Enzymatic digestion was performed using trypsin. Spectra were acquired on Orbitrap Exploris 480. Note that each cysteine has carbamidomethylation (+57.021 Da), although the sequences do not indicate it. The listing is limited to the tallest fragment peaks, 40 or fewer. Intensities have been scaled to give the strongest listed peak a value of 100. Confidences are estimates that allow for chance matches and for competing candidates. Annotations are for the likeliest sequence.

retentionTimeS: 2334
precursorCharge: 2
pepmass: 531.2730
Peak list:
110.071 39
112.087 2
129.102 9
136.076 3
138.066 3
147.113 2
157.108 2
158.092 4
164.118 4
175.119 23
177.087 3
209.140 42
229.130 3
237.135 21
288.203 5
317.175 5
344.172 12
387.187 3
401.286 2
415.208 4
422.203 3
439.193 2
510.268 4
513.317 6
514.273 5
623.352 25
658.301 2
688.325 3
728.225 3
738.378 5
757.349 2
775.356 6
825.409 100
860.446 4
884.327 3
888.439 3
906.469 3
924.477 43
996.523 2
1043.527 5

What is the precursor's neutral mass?
Taking the proton mass 1.00728 off the m/z and then multiplying by 2 gives 1060.531 Da.

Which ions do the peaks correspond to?
175.119 (y1) | 510.268 (y4) | 623.352 (y5) | 738.378 (y6) | 825.409 (y7) | 924.477 (y8) | 237.135 (b2) | 439.193 (b4) | 157.108 (y1-H2O) | 158.092 (y1-NH3) | 422.203 (y3-NH3) | 906.469 (y8-H2O) | 209.140 (a2) | 387.187 (int SDIA) | 110.071 (imm(H)) | 112.087 (imm(R-NH3)) | 136.076 (imm(Y))

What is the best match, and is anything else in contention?
HVSDIAYTR, 99%